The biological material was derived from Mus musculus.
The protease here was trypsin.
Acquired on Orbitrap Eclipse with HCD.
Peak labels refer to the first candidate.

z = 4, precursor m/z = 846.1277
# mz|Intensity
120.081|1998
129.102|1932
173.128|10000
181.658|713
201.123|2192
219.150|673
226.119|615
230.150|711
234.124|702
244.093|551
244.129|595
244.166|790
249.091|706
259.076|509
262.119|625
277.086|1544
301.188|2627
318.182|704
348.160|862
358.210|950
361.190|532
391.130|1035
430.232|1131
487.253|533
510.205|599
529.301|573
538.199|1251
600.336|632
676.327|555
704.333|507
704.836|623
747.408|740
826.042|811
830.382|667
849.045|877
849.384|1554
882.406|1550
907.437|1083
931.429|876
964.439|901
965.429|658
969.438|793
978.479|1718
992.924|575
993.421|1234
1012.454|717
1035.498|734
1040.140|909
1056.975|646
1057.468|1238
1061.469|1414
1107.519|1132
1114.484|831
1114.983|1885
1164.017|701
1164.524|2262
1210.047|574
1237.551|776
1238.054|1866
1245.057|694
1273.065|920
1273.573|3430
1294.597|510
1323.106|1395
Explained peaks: none
Rank 1: unassigned
Observed mass: 3380.482 Da